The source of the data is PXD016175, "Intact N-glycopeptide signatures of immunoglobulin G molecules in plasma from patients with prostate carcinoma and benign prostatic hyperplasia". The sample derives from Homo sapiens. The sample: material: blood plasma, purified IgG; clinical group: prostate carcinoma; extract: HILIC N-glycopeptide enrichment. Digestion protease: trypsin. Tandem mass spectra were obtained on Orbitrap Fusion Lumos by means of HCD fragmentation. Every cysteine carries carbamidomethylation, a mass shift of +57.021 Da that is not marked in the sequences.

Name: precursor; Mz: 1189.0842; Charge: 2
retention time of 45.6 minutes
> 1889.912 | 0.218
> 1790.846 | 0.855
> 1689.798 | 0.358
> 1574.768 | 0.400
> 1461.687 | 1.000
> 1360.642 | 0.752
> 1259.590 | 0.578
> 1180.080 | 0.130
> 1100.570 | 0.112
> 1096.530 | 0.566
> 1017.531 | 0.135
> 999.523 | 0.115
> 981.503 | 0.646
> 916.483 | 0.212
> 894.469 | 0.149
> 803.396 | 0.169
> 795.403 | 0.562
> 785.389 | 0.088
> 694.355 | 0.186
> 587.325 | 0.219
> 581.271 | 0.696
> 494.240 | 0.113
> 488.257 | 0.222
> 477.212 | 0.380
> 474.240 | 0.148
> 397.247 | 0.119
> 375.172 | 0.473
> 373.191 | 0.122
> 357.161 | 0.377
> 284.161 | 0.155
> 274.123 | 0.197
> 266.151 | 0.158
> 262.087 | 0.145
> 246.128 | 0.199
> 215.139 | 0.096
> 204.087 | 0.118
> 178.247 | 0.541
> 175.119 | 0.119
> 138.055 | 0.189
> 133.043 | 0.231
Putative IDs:
#1 LTCLVTDLTTYDSVTISW(+31.99)TR: 85%
Calculated mass: 2376.1519 Da | Precursor error: +0.8 ppm | Bond coverage: 17 of 19 | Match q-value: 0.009 | Measured neutral mass: 2376.154 Da | Order not shown by the fragments: L1-T2, W18-T19
Ions assigned:
1461.69 y12
1790.85 y15
1360.64 y11
581.27 y4
981.50 y8
1259.59 y10
1096.53 y9
795.40 y6
375.17 b3
1574.77 y13
477.21 y3-NH3
357.16 b3-H2O
1689.80 y14
133.04 imm. C(cam)
488.26 b4
587.33 b5
1889.91 y16
916.48 b8
246.13 internal-CL-CO
274.12 internal-CL
694.36 y5
803.40 b7
894.47 y7
474.24 internal-TCLV
262.09 internal-TC
1017.53 b9
1180.08 prec-H2O(2+)
373.19 internal-CLV
175.12 y1
999.52 b9-H2O
494.24 y3
1100.57 b10-H2O
215.14 b2
785.39 b7-H2O